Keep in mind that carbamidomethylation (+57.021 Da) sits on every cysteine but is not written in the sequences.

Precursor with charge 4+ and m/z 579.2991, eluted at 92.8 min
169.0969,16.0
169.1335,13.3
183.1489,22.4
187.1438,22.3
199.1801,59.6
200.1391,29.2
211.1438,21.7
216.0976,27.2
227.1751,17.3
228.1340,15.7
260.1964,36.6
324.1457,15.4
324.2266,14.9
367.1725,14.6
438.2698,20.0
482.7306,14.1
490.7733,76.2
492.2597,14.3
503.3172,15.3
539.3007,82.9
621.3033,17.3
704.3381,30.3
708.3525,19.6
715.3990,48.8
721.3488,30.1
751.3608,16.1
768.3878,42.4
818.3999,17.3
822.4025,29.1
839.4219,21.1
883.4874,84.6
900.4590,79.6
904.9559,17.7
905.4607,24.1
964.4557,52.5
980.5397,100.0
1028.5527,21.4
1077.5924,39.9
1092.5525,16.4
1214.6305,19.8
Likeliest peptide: LTNLDLTQHWKPVM(+15.99)EVMSR
Confidence: 90%
Lower-ranked matches: none in contention
Mods: oxidation on M14; Monoisotopic mass: 2313.1610 Da; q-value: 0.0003; Observed mass: 2313.167 Da; Order taken from the database: L1-Q8, H9-W10, P12-M14, V16-R19
What each peak is: y4 at 492.2597; y5 +E at 621.3033; y8 +PVM(+15.99) at 964.4557; y8++ at 482.7306; y9 +K at 1092.5525; y11++ +HW at 708.3525; y6-CH4SO at 704.3381; y8-CH4SO at 900.4590; y9-CH4SO at 1028.5527; y10-CH4SO at 1214.6305; a2 at 187.1438

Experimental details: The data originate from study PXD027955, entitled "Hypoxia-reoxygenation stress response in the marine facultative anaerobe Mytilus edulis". In terms of species, the sample is from Mytilus edulis. Conditions of this sample: material: digestive gland mitochondria; extract: phosphoprotein enrichment; treatment: normoxic control. Proteolysis was carried out with trypsin. Instrument: Q Exactive.